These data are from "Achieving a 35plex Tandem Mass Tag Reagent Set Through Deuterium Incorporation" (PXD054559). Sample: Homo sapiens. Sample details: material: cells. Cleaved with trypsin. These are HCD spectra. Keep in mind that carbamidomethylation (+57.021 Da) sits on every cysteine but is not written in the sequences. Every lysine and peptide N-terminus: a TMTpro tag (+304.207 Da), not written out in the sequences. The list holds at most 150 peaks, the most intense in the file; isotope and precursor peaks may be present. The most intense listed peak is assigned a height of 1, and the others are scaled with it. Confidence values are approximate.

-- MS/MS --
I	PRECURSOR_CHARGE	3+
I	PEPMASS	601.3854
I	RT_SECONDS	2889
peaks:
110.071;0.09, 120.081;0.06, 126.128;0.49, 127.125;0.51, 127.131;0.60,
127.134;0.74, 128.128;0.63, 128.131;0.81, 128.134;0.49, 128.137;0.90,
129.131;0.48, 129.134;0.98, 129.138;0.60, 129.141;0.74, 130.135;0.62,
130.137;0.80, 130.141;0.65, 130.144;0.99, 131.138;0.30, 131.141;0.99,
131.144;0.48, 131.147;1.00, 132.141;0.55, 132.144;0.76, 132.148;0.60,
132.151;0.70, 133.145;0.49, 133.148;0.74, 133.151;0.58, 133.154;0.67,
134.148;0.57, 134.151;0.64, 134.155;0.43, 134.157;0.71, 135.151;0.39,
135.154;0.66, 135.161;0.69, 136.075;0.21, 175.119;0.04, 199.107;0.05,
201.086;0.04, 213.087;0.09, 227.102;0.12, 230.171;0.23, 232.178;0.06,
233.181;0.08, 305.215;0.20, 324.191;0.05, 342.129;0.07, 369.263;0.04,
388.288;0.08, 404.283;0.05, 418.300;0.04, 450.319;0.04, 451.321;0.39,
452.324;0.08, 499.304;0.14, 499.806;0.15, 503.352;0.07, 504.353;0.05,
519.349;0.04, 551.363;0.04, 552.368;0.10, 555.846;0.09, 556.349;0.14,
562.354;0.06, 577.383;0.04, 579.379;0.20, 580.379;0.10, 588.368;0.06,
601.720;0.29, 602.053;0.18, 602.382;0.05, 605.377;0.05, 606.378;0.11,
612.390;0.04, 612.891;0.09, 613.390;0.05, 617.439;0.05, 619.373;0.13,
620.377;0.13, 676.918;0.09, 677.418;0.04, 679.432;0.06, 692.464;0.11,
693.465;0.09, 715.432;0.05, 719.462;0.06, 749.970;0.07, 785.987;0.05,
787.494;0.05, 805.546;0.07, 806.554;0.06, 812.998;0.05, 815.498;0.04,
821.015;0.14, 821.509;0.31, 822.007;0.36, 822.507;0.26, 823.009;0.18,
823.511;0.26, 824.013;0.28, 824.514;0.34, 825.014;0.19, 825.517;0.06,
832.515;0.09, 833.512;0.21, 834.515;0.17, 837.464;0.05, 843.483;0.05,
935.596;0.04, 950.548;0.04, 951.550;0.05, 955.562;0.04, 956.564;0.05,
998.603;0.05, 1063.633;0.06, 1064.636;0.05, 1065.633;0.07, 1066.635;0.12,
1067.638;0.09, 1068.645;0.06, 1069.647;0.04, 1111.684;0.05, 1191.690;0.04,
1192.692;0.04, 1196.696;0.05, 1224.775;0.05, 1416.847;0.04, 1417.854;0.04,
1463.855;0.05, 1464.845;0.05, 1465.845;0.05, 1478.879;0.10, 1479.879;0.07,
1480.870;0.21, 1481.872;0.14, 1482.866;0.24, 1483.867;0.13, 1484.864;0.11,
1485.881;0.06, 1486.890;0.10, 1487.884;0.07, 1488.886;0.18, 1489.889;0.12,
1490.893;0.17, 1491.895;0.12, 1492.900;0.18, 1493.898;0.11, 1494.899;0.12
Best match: KMELLQK
Confidence in the match: probable
Modified residues: only the fixed ones
Chemical formula: C63[13C]21H147N13[15N]6O20S
Theoretical neutral mass: 1801.1317 Da
Mass error: +1.5 ppm
Explained intensity: 71%
Backbone bonds with an ion: 5 of 6
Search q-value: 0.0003
Protein: Pre-mRNA-splicing factor ISY1 homolog (ISY1, Q9ULR0)
Position in protein: 260-266
Precursor neutral mass: 1801.134 Da
Marked peaks: 126.128: reporter | 127.125: reporter | 127.131: reporter | 127.134: reporter | 128.128: reporter | 128.131: reporter | 128.134: reporter | 128.137: reporter | 129.131: reporter | 129.134: reporter | 129.138: reporter | 129.141: reporter | 130.135: reporter | 130.137: reporter | 130.141: reporter | 130.144: reporter | 131.138: reporter | 131.141: reporter | 131.144: reporter | 131.147: reporter | 132.141: reporter | 132.144: reporter | 132.148: reporter | 132.151: reporter | 133.145: reporter | 133.148: reporter | 133.151: reporter | 133.154: reporter | 134.148: reporter | 134.151: reporter | 134.155: reporter | 134.157: reporter | 135.151: reporter | 135.154: reporter | 135.161: reporter | 305.215: tag ion | 369.263: b1^2 | 451.321: y1 | 452.324: y1 M+1 | 499.304: b3^2 | 499.806: b3^2 M+1 | 555.846: b4^2 | 562.354: y2-NH3 | 579.379: y2 | 580.379: y2 M+1 | 612.390: b5^2 | 692.464: y3 | 693.465: y3 M+1 | 805.546: y4 | 806.554: y4 M+1 | 1065.633: y6